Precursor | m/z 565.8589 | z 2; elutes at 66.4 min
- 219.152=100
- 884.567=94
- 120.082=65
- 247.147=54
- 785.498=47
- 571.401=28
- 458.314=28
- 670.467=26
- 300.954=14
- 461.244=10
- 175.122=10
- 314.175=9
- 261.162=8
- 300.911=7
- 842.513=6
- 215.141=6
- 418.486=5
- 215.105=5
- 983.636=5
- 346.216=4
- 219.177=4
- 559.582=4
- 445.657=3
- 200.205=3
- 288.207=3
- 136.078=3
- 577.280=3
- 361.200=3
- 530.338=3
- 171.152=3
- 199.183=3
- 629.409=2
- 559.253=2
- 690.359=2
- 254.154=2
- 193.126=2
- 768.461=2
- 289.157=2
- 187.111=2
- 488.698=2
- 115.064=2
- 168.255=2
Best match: FVVDVLGLLR [near certain, 99%]
Molecular formula: C54H91N13O13 | Calculated monoisotopic mass: 1129.6859 Da | Neutral mass: 1129.703 Da
What each peak is:
* 175.122 = y1
* 288.207 = y2
* 458.314 = y4
* 571.401 = y5
* 670.467 = y6
* 785.498 = y7
* 884.567 = y8
* 983.636 = y9
* 247.147 = b2
* 346.216 = b3
* 461.244 = b4
* 219.152 = a2
* 187.111 = VD-CO internal
* 215.105 = VD internal
* 314.175 = VVD internal
* 120.082 = imm F

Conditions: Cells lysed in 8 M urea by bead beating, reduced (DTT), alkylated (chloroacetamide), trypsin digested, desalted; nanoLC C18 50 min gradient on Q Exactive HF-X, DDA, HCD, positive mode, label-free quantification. Sample conditions: material: bacterial cells; medium: meat simulation medium; time: exponential growth phase. Enzymatic digestion was performed using trypsin. Spectra from Q Exactive HF-X, fragmentation method HCD.